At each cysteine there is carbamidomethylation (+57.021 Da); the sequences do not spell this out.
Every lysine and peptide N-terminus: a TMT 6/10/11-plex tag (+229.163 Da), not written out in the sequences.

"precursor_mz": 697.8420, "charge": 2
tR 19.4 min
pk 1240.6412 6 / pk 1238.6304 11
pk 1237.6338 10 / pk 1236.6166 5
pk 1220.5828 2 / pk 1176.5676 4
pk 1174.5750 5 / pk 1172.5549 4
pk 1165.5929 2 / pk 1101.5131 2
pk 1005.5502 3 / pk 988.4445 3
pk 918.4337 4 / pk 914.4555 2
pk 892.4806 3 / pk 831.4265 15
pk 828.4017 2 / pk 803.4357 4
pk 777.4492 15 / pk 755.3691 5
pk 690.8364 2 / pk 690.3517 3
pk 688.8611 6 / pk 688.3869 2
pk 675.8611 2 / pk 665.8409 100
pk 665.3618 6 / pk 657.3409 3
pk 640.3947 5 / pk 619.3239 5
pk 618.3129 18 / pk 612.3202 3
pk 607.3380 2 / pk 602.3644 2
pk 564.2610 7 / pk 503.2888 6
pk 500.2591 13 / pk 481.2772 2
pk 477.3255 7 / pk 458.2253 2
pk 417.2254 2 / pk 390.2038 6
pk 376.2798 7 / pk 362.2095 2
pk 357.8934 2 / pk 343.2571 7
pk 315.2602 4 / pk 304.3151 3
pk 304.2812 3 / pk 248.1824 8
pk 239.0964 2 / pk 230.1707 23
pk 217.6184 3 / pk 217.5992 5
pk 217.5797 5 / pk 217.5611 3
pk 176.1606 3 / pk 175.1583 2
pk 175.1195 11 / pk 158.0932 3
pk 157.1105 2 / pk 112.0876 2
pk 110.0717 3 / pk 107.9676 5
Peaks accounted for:
* 112.0876 = imm R-NH3
* 157.1105 = y1-H2O
* 158.0932 = y1-NH3
* 175.1195 = y1
* 230.1707 = tag ion
* 315.2602 = a1
* 343.2571 = b1
* 417.2254 = y4
* 500.2591 = y5-CH4SO
* 503.2888 = b2
* 564.2610 = y5
* 602.3644 = b3
* 803.4357 = a5
* 828.4017 = y8-CH4SO
* 831.4265 = b5
* 1220.5828 = b9
Proposed peptide: LCVNDM[+15.9949]GGQR
Confidence: good
PTMs: oxidation on M6
Elemental formula: C52[13C]4H96N17[15N]O19S2
Monoisotopic mass: 1393.6645 Da
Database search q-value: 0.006
Measured neutral mass: 1393.669 Da
Residues whose order the peaks leave open: N4-D5, G7-Q9

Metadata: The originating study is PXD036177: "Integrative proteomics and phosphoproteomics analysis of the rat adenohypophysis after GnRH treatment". Organism(s): Rattus norvegicus. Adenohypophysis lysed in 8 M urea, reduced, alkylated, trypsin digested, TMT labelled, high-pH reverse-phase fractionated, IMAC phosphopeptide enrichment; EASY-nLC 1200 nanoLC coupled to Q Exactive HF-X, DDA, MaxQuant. The peptides result from digestion with trypsin. Fragmented using HCD.